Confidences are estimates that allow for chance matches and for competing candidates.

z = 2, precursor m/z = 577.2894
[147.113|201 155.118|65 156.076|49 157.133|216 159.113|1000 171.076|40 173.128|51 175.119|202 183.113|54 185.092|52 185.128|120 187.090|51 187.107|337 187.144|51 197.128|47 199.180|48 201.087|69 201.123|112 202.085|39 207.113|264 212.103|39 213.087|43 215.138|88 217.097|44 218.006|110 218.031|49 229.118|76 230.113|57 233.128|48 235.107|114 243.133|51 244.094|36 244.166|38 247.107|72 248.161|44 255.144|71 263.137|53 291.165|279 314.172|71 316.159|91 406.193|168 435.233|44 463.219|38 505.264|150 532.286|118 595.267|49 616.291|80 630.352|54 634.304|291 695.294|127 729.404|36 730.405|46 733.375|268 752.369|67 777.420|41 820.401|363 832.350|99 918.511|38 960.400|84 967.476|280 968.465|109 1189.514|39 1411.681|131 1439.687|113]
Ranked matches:
* SVFSVEVDGSK | very high
Modifications: none
Calculated monoisotopic mass: 1152.5663 Da
Precursor error: -1.8 ppm
Intensity explained: 55%
Protein: Propionyl-CoA carboxylase alpha chain, mitochondrial (PCCA, P05165)
Residues: 579-589
Organism: Homo sapiens
Measured neutral mass: 1152.564 Da
Order not shown by the fragments: S1-V2, G9-S10
Annotation:
159.113 → a2
820.401 → y8
187.107 → b2
634.304 → y6
967.476 → y9
291.165 → y3
733.375 → y7
207.113 → int FS-CO
147.113 → y1
406.193 → y4
505.264 → y5
235.107 → int FS
201.123 → int VE-CO
616.291 → y6-H2O
229.118 → int VE
217.097 → int FS-H2O
463.219 → int FSVE

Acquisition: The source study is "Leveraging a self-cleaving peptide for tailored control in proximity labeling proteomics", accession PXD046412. Organism: Homo sapiens. The study tests a T2A self-cleaving peptide and a non-cleavable mutant as matched controls for TurboID proximity labeling, so that the protein of interest is present in both experimental and control setups. It is applied to find interactors of the glucocorticoid receptor and the SARS-CoV-2 nucleocapsid and NSP7 proteins in doxycycline-inducible human cells. Sample conditions: material: cells; extract: streptavidin pull-down of biotinylated proteins. Digest: trypsin. The instrument was Q Exactive HF. Where isotope peaks gave a fragment's charge, it was converted to its singly charged m/z.